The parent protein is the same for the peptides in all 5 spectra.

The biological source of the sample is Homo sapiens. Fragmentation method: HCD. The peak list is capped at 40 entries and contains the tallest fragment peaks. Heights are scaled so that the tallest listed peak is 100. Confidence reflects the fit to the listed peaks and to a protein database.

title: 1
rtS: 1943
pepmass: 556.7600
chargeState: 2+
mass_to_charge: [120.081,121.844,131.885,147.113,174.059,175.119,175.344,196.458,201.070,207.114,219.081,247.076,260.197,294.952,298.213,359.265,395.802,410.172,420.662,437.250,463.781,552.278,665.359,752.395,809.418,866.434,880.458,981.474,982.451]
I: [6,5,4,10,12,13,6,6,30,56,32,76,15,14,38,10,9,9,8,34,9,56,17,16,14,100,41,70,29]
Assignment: MDGGSLDVYR (fairly confident)
Labelled peaks: y1 at 175.12; a2 at 219.08; b2 at 247.08; y3 at 437.25; y4 at 552.28; y5 at 665.36; y6 at 752.40; y7 at 809.42; y8 at 866.43; y9 at 981.47

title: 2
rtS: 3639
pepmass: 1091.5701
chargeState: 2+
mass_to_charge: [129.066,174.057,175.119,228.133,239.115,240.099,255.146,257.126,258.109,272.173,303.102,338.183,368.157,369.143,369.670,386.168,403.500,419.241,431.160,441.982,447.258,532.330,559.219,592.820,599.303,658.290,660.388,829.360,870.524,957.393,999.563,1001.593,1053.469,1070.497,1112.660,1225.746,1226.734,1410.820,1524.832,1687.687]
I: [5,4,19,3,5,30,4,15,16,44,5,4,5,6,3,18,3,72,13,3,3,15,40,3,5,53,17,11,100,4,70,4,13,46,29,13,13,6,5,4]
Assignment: (+42.01)-MEQQVNGQLIEPLQIFPR (confident)
Labelled peaks: b1 at 174.06; y1 at 175.12; int QV at 228.13; int EQ-H2O at 240.10; y2-NH3 at 255.15; int QQ at 257.13; int EQ at 258.11; y2 at 272.17; b2 at 303.10; int EQQ-H2O at 368.16; int EQQ at 386.17; y3 at 419.24; b3 at 431.16; y4 at 532.33; b4 at 559.22; b5 at 658.29; y5 at 660.39; b7 at 829.36; y7 at 870.52; y8 at 999.56; b9-NH3 at 1053.47; b9 at 1070.50; y9 at 1112.66; y10 at 1225.75; y12 at 1410.82

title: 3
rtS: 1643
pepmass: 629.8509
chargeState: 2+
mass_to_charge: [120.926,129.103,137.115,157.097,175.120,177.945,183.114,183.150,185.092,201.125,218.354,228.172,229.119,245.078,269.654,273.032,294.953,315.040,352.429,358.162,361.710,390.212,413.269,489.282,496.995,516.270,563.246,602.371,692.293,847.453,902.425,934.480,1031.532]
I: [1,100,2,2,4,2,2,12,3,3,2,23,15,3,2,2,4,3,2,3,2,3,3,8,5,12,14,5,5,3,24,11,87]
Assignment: VKPSNMLVNTR (confident)
Labelled peaks: int PS-CO at 157.10; y1 at 175.12; int PS at 185.09; b2 at 228.17; y3 at 390.21; y4 at 489.28; y9^2 at 516.27; y5 at 602.37; y7 at 847.45; y8 at 934.48; y9 at 1031.53

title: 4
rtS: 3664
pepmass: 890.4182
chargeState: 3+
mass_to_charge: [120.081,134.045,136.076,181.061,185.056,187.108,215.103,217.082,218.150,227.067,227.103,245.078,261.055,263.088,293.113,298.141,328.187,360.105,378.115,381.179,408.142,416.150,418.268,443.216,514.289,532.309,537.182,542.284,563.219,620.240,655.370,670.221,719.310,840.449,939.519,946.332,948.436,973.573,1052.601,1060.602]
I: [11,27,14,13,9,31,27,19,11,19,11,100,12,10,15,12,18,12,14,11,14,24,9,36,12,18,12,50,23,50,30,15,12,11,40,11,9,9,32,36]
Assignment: DVLDVIGQVLPEATTTAFEYEDED (confident)
Labelled peaks: F immonium at 120.08; y1 at 134.05; Y immonium at 136.08; a2 at 187.11; b2 at 215.10; int PE at 227.10; y2-H2O at 245.08; y2 at 263.09; int EY at 293.11; int PEA at 298.14; b3 at 328.19; y3-H2O at 360.11; y3 at 378.12; int YED at 408.14; b4 at 443.22; a5 at 514.29; int EYED at 537.18; b5 at 542.28; b6 at 655.37; y5 at 670.22; b8 at 840.45; b9 at 939.52; y7 at 946.33; b10 at 1052.60

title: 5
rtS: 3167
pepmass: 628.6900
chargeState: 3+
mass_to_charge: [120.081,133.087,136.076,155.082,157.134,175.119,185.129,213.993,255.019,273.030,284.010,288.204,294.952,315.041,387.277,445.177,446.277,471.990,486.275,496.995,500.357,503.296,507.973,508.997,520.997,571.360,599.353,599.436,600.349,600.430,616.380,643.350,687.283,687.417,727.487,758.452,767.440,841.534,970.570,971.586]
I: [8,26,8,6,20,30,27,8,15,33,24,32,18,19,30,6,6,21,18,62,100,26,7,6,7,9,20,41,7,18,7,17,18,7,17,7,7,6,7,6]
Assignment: LALGPFPAM(+15.99)ENQVLVIR (fairly confident)
Labelled peaks: F immonium at 120.08; int GP at 155.08; a2 at 157.13; y1 at 175.12; b2 at 185.13; y2 at 288.20; y3 at 387.28; int PAM(+15.99)E at 445.18; y4 at 500.36; a6 at 571.36; b6 at 599.35; y11^2 at 643.35; int PAM(+15.99)ENQ at 687.28; y6 at 727.49; b8 at 767.44; y7 at 841.53; y8 at 970.57

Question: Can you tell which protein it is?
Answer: Dual specificity mitogen-activated protein kinase kinase 5 (MAP2K5, Q13163).

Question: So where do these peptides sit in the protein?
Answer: LALGPFPAMENQVLVIR (4-20), DVLDVIGQVLPEATTTAFEYEDED (43-66), MEQQVNGQLIEPLQIFPR (90-107), MDGGSLDVYR (244-253), VKPSNMLVNTR (284-294).

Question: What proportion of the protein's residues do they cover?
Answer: 18%, that is 80 of 448 residues.